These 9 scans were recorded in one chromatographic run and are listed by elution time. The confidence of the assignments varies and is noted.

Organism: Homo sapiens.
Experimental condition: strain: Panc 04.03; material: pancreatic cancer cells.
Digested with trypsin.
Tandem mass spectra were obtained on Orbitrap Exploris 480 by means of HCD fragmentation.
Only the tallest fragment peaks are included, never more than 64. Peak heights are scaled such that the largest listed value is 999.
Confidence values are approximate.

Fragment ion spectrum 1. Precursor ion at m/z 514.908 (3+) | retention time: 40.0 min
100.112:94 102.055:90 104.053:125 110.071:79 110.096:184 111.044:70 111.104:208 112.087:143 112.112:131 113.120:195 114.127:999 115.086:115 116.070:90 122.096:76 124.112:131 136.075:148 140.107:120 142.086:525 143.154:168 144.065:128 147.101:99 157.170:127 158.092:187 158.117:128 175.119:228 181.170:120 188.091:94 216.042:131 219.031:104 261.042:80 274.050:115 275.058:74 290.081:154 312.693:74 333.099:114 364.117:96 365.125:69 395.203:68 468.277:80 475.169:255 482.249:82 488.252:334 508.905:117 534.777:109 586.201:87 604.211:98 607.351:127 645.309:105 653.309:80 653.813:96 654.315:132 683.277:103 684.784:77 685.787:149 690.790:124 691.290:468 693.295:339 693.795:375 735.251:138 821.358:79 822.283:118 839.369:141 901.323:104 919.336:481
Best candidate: (tmtpro)-YRPSMEGY(ph)R [0.99]
PTMs: a TMTpro tag on the N-terminus and phosphorylation on Y8
Source protein: Catenin delta-1 (CTNND1, O60716)
Taxon: Homo sapiens
Measured neutral mass: 1541.702 Da
Peak assignments: 102.055 is imm E, 104.053 is imm M, 112.087 is imm R-NH3, 136.075 is imm Y, 158.092 is y1-NH3, 175.119 is y1, 216.042 is imm Y(ph), 312.693 is b2²⁺, 468.277 is b1, 475.169 is y3, 482.249 is precursor-H3PO4³⁺, 508.905 is precursor-H2O³⁺, 534.777 is b6²⁺, 586.201 is y4-H2O, 604.211 is y4, 607.351 is b2-NH3, 735.251 is y5, 822.283 is y6, 901.323 is y7-H2O, 919.336 is y7

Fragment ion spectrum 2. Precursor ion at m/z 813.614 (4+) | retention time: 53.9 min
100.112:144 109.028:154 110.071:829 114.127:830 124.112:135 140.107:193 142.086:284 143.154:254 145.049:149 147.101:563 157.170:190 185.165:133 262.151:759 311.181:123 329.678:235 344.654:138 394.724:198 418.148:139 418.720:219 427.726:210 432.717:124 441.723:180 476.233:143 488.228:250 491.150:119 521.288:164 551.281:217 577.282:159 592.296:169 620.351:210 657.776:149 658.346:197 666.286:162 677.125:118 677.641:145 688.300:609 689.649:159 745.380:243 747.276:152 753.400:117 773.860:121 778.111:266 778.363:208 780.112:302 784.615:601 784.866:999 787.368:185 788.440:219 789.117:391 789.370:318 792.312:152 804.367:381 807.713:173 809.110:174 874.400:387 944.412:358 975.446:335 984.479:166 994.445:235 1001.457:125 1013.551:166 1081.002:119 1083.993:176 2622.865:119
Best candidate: (tmtpro)-SEHSHS(ph)TTLPRDY(ph)STLTSVSSHDSR [0.60]; alternatively (tmtpro)-SEHSHST(ph)TLPRDY(ph)STLTSVSSHDSR [0.10]; alternatively (tmtpro)-SEHSHSTT(ph)LPRDY(ph)STLTSVSSHDSR [0.10]
Source protein: Integrin beta-4 (ITGB4, P16144)
Taxon: Homo sapiens
Measured neutral mass: 3250.427 Da
Peak assignments (first sequence): 110.071 is imm H, 262.151 is y2, 329.678 is b3²⁺, 344.654 is y6²⁺, 432.717 is b5-H2O²⁺, 441.723 is b5²⁺, 476.233 is b6-H3PO4²⁺, 488.228 is y9²⁺, 521.288 is b2, 577.282 is b8-H3PO4²⁺, 658.346 is b3, 688.300 is y6, 745.380 is b4, 787.368 is y7, 789.117 is precursor-H3PO4⁴⁺, 789.370 is precursor-H3PO4⁴⁺ M+1, 809.110 is precursor-H2O⁴⁺, 874.400 is y8, 944.412 is y16²⁺, 975.446 is y9

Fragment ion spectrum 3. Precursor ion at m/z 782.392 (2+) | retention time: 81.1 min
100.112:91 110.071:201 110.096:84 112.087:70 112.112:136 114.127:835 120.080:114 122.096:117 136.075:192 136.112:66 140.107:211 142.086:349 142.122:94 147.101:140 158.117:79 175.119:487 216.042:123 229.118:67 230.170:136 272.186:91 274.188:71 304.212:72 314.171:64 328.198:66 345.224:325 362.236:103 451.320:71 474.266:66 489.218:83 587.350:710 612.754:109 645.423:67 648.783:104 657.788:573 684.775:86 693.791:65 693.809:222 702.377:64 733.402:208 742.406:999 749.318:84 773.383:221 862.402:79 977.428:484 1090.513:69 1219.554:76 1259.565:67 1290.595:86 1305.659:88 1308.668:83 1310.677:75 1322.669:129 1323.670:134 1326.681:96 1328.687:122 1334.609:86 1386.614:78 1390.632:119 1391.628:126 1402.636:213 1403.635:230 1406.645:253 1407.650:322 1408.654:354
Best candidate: (tmtpro)-GSY(ph)GLDLEAVR [0.99]
PTMs: a TMTpro tag on the N-terminus and phosphorylation on Y3
Source protein: Phosphatidylinositol 3,4,5-trisphosphate 5-phosphatase 2 (INPPL1, O15357)
Taxon: Homo sapiens
Measured neutral mass: 1562.769 Da
Peak assignments: 112.087 is imm R-NH3, 136.075 is imm Y, 175.119 is y1, 216.042 is imm Y(ph), 274.188 is y2, 314.171 is int(LEA), 328.198 is y3-NH3, 345.224 is y3, 362.236 is b1, 474.266 is y4, 587.350 is y5, 702.377 is y6, 733.402 is precursor-H3PO4²⁺, 749.318 is b4, 773.383 is precursor-H2O²⁺, 862.402 is b5, 977.428 is b6, 1090.513 is b7, 1219.554 is b8, 1290.595 is b9

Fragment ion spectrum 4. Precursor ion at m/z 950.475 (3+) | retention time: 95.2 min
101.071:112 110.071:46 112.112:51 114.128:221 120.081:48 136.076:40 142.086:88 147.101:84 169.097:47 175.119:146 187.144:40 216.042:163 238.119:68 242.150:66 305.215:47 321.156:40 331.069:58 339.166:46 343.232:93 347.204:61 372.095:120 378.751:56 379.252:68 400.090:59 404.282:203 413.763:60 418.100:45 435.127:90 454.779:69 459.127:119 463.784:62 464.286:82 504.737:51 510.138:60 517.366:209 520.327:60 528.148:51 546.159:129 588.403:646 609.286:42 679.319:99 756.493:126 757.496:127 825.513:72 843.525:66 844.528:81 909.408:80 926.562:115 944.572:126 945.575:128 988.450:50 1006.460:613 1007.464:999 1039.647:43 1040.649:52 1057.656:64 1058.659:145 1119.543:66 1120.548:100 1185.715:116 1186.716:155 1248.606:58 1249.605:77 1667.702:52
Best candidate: (tmtpro)-VLAPASTLQSSY(ph)QIPTENSMTAR [0.80]; alternatively (tmtpro)-VLAPASTLQSS(ph)YQIPTENSMTAR [0.10]; alternatively (tmtpro)-VLAPASTLQS(ph)SYQIPTENSMTAR [0.10]
Source protein: Desmoglein-2 (DSG2, Q14126)
Taxon: Homo sapiens
Measured neutral mass: 2848.403 Da
Peak assignments (first sequence): 101.071 is imm Q, 136.076 is imm Y, 175.119 is y1, 216.042 is imm Y(ph), 305.215 is intact tag, 347.204 is y3, 400.090 is int(SSY(ph)-H2O), 404.282 is b1, 418.100 is int(SSY(ph)), 459.127 is int(SY(ph)Q), 517.366 is b2, 546.159 is int(QSSY(ph)), 588.403 is b3, 679.319 is y6, 756.493 is b5, 825.513 is b6-H2O, 843.525 is b6, 909.408 is y8, 926.562 is b7-H2O, 944.572 is b7, 945.575 is b7 M+1, 988.450 is y9-H2O, 1006.460 is y9, 1039.647 is b8-H2O, 1040.649 is b8-H2O M+1, 1057.656 is b8, 1119.543 is y10, 1185.715 is b9, 1186.716 is b9 M+1

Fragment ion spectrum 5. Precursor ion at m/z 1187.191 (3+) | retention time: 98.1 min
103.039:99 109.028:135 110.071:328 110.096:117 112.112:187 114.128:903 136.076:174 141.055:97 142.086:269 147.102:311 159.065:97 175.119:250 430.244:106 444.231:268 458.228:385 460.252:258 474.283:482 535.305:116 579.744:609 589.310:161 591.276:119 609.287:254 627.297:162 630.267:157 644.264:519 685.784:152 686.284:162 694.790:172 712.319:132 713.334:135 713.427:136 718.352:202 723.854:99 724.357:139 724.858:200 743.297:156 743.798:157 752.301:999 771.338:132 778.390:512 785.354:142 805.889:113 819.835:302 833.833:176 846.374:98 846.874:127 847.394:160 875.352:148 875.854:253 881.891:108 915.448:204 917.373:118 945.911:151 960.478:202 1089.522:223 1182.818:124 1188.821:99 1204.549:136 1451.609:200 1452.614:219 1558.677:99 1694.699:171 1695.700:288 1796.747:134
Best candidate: (tmtpro)-THAVSVSETDDYAEIIDEEDTY(ph)TMPSTR [0.35]; alternatively (tmtpro)-THAVSVSETDDY(ph)AEIIDEEDTYTMPSTR [0.25]
Measured neutral mass: 3558.551 Da
Peak assignments (first sequence): 110.071 is imm H, 136.076 is imm Y, 175.119 is y1, 460.252 is y4, 713.427 is b4, 723.854 is b11²⁺, 724.357 is b11²⁺ M+1, 724.858 is b11²⁺ M+2

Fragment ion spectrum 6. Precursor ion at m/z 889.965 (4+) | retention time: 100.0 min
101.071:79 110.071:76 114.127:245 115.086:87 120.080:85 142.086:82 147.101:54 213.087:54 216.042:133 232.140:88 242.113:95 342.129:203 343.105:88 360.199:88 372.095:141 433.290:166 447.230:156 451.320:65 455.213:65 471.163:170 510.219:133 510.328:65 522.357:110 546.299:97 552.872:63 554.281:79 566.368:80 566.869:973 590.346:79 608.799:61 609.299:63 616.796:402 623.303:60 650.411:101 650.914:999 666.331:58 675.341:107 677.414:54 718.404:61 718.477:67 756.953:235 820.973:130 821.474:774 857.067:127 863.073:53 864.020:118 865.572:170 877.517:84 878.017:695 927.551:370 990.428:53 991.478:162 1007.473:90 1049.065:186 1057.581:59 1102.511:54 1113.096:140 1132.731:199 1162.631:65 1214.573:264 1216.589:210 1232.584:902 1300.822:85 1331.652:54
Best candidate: unassigned
Measured neutral mass: 3555.831 Da

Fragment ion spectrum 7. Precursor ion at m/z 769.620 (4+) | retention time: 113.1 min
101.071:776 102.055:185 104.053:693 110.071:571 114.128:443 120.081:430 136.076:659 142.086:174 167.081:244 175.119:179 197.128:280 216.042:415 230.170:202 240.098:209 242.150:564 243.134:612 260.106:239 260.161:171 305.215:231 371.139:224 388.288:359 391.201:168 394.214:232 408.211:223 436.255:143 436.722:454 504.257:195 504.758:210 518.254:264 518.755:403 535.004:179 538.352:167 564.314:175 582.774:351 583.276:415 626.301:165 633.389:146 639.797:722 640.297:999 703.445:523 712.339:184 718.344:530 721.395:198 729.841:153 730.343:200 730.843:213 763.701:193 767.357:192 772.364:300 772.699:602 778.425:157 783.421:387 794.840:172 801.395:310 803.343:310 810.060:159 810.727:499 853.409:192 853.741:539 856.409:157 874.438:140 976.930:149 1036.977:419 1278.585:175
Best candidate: (tmtpro)-MQNHGYENPTY(ph)K(tmtpro)YLEQMQI [0.50]; alternatively (tmtpro)-MQNHGYENPTYK(tmtpro)Y(ph)LEQMQI [0.40]; alternatively (tmtpro)-MQNHGYENPT(ph)YK(tmtpro)YLEQMQI [0.10]
Source protein: Amyloid beta precursor like protein 2 (APLP2, Q06481)
Taxon: Homo sapiens
Measured neutral mass: 3074.451 Da
Peak assignments (first sequence): 101.071 is imm Q, 102.055 is imm E, 104.053 is imm M, 110.071 is imm H, 136.076 is imm Y, 216.042 is imm Y(ph), 242.150 is y2-H2O, 243.134 is y2-NH3, 260.161 is y2, 305.215 is intact tag, 391.201 is y3, 408.211 is b4²⁺, 436.255 is b1, 436.722 is b5²⁺, 518.254 is b6²⁺, 564.314 is b2, 582.774 is b7²⁺, 583.276 is b7²⁺ M+1, 639.797 is b8²⁺, 640.297 is b8²⁺ M+1, 729.841 is b10-H2O²⁺, 730.343 is b10-H2O²⁺ M+1, 730.843 is b10-H2O²⁺ M+2, 772.364 is b13³⁺, 772.699 is b13³⁺ M+1, 810.060 is b14³⁺, 874.438 is int(PTY(ph)K(tmtpro)), 1278.585 is b8

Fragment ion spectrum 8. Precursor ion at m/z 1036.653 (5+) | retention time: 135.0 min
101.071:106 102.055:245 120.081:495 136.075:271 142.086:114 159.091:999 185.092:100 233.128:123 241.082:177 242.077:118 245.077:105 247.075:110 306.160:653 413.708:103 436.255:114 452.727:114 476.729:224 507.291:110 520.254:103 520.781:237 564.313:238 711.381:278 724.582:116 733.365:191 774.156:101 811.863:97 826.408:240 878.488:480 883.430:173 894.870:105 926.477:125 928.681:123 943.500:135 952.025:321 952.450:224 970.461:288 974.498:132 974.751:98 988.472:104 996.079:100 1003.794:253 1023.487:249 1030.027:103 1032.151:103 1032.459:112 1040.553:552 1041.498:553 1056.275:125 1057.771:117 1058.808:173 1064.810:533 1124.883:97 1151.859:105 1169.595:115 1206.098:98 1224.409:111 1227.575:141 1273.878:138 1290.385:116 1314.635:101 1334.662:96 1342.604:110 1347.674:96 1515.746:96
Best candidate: (tmtpro)-MAGFDGSAWDEEEEEPPDHQY(ph)Y(ph)NDFPGK(tmtpro)EPPLGGVVDMR [0.99]
PTMs: a TMTpro tag on the N-terminus, phosphorylation on Y21, phosphorylation on Y22 and a TMTpro tag on K28
Source protein: SHC-transforming protein 1 (SHC1, P29353)
Taxon: Homo sapiens
Measured neutral mass: 5178.229 Da
Peak assignments: 101.071 is imm Q, 102.055 is imm E, 120.081 is imm F, 136.075 is imm Y, 159.091 is imm W, 245.077 is int(DE), 247.075 is int(DM), 306.160 is y2, 436.255 is b1, 507.291 is b2, 520.254 is y4, 520.781 is y10²⁺, 564.313 is b3, 711.381 is b4, 733.365 is y7, 826.408 is b5, 878.488 is y14²⁺, 883.430 is b6, 926.477 is y9-NH3, 943.500 is y9, 952.025 is y15²⁺, 952.450 is b7-H2O, 970.461 is b7, 1023.487 is b8-H2O, 1032.459 is y23³⁺, 1040.553 is y10, 1041.498 is b8, 1064.810 is y24³⁺, 1169.595 is y11, 1227.575 is b9, 1342.604 is b10

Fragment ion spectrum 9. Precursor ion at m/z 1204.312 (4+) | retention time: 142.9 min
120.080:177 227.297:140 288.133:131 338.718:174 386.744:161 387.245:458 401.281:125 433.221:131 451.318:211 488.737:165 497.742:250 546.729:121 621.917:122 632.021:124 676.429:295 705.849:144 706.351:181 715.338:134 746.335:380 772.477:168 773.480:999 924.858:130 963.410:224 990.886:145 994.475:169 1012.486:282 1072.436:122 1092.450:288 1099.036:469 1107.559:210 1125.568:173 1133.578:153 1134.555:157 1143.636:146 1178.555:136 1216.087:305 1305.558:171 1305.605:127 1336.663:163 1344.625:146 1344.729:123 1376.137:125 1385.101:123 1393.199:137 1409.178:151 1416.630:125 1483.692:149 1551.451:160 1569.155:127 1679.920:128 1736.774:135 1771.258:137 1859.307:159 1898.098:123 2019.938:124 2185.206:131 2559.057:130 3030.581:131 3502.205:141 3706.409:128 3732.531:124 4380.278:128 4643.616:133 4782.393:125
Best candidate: (tmtpro)-AYS(ph)QEEITQGFEETGDTLYAPY(ph)STHFQLQNQPPQK(tmtpro) [0.85]
PTMs: a TMTpro tag on the N-terminus, phosphorylation on S3, phosphorylation on Y22 and a TMTpro tag on K35
Source protein: Retinoic acid-induced protein 3 (GPRC5A, Q8NFJ5)
Taxon: Homo sapiens
Measured neutral mass: 4813.219 Da
Peak assignments: 120.080 is imm F, 338.718 is y3²⁺, 387.245 is y4²⁺, 451.318 is y1, 676.429 is y3, 773.480 is y4, 963.410 is b5, 994.475 is b6-H3PO4, 1092.450 is b6, 1099.036 is y15²⁺, 1107.559 is b7-H3PO4, 1134.555 is y16²⁺, 1143.636 is y7, 1216.087 is y17²⁺, 1336.663 is b9-H3PO4, 1409.178 is y21²⁺, 1416.630 is b9-H2O